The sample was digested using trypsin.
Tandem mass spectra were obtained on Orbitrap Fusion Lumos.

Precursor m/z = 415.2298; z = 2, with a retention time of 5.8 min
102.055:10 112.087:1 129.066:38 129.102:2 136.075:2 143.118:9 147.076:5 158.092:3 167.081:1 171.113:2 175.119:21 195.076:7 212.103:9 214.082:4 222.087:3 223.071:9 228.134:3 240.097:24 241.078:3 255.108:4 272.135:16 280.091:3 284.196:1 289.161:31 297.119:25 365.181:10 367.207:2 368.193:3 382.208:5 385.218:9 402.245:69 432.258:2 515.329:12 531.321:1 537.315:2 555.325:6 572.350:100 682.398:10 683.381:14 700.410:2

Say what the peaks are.
175.119 = y1 | 289.161 = y2 | 402.245 = y3 | 515.329 = y4 | 572.350 = y5 | 700.410 = y6 | 158.092 = y1-NH3 | 272.135 = y2-NH3 | 385.218 = y3-NH3 | 555.325 = y5-NH3 | 683.381 = y6-NH3 | 240.097 = b2-H2O | 241.078 = b2-NH3 | 297.119 = b3-H2O | 102.055 = a1 | 143.118 = int. GL-CO | 171.113 = int. GL | 228.134 = int. LN | 284.196 = int. GLL | 112.087 = Imm-R-NH3

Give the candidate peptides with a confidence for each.
EQGLLNR (99%)

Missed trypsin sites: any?
No missed sites.

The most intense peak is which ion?
The signal at m/z 572.350 is annotated y5: the last 5 residues (GLLNR), charge 1+.

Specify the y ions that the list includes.
y1, y2, y3, y4, y5 and y6.